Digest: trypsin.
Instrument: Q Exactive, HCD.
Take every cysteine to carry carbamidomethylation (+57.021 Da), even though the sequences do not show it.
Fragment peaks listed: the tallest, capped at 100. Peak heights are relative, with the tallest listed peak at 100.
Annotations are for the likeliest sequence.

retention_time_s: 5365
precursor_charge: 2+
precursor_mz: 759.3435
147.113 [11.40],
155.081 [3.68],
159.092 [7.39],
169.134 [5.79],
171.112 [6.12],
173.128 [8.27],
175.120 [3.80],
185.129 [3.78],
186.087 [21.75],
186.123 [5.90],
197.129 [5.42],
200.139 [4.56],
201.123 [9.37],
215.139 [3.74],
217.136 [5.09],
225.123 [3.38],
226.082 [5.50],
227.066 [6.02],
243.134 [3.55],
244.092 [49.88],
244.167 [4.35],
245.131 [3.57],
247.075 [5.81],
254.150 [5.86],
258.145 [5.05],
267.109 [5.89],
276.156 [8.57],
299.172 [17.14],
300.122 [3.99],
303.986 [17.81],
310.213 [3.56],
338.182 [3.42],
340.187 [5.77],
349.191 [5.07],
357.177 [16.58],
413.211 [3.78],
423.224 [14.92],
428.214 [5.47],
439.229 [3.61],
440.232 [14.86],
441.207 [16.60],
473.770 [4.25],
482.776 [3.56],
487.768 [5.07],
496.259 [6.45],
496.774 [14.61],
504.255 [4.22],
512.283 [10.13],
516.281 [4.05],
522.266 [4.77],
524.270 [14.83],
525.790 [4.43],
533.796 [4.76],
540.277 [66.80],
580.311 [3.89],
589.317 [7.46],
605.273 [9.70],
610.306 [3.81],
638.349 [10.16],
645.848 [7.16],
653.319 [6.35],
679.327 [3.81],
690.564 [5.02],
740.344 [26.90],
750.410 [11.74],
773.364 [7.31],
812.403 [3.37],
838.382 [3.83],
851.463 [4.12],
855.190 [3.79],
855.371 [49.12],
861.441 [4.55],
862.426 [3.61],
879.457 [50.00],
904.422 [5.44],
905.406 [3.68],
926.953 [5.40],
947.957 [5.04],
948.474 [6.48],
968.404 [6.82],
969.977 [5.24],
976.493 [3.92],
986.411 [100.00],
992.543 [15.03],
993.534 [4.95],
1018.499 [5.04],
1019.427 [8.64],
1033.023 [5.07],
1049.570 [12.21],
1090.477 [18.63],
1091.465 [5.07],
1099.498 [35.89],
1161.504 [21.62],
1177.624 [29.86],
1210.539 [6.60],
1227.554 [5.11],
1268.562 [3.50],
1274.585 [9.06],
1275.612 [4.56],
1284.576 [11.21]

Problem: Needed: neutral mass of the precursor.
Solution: M = (m/z − 1.00728) × 2 = 1516.672 Da.

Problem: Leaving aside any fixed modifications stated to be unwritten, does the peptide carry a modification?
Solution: Modifications to report: none.

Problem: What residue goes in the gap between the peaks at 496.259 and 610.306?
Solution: The gap amounts to 114.047; the matching residue is asparagine (N) at residue mass 114.043.

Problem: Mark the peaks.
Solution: {"147.113": "y1", "349.191": "y3", "496.259": "y4", "610.306": "y5", "773.364": "y6", "1019.427": "y8", "1090.477": "y9", "1161.504": "y10", "1274.585": "y11", "244.092": "b2", "357.177": "b3", "428.214": "b4", "200.139": "y2-H2O", "201.123": "y2-NH3", "226.082": "b2-H2O", "227.066": "b2-NH3"}

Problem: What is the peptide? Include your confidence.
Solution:
1) DQLAADMYNFMAK: 99%
Looks chimeric with: TTTHVPLELGQIMDSETFEK (3+, m/z 759.38): y2 276.156, y3 423.224, b4 441.207, y4 524.270, b5 540.277, y6 740.344, b7 750.410, y7 855.371, b8 879.457, y8 986.411, b9 992.543, b10 1049.570, y9 1099.498, b11 1177.624, y10 1227.554, y11 1284.576